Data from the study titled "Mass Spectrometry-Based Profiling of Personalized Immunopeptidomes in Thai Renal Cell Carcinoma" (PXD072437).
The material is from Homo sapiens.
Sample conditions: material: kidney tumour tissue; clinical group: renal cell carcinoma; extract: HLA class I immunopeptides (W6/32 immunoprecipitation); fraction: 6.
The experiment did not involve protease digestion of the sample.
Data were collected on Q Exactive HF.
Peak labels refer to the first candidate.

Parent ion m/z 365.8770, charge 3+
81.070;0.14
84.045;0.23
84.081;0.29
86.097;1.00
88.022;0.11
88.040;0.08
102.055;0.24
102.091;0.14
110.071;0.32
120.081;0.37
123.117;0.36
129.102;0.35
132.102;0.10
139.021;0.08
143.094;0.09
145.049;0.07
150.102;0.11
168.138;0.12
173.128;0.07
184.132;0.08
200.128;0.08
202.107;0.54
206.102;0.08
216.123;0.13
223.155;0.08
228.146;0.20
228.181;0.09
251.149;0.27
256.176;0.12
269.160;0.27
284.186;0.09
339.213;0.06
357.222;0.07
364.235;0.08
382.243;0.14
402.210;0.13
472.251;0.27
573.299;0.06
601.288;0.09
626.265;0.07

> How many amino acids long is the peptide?
It has 9 residues.

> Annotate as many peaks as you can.
  132.102 y1+ +L
  269.160 y2+ +H
  382.243 y3+ +L
  256.176 b2+ +RV
  357.222 b3+ +T
  472.251 b4+ +D
  601.288 b5+ +E
  251.149 y2-H2O+
  364.235 y3-H2O+
  120.081 b2-NH3++
  339.213 b3-H2O+
  228.181 a2+
  573.299 a5+
  84.045 imm(E-H2O)
  86.097 imm(L/I)
  88.040 imm(D)
  102.055 imm(E)
  110.071 imm(H)

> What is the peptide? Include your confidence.
  RVTDEILHL [almost certain]

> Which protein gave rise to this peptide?
Poly(A) polymerase alpha (PAPOLA, P51003), residues 205 to 213; it is shared, with other genes numbering 2.

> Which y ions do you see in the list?
y1, y2 and y3.

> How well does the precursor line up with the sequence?
The expected m/z is 365.8767, making the error +0.7 ppm.